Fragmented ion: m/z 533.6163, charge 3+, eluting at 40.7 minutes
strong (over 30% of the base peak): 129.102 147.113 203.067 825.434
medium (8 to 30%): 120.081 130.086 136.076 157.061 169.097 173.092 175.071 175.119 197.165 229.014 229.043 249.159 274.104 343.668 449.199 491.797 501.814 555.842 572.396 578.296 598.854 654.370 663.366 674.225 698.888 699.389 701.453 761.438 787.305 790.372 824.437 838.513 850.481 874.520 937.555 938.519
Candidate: SDAESTAVHLEALKK
Match probability: 90%
Mods: none | Chemical formula: C68H115N19O25 | Precursor error: -2.5 ppm | Share of listed intensity explained: 45% | Bonds covered: 6 of 14 | Order taken from the database: S1-D2, S5-V8, L10-K14
Identified fragments: y1-H2O at 129.102; y1-NH3 at 130.086; y1 at 147.113; a2 at 175.071; b2 at 203.067; b3 at 274.104; y11++ at 598.854; y12-H2O++ at 654.370; y12++ at 663.366; y13++ at 698.888; y13++ isotope at 699.389; y6 at 701.453; y7 at 838.513

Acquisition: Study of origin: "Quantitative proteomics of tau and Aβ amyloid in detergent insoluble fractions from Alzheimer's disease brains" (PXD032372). The biological material was derived from Homo sapiens. Sample details: material: frontal cortex; clinical group: Alzheimer's disease. Digestion was done with trypsin. Acquisition: HCD on Orbitrap Eclipse.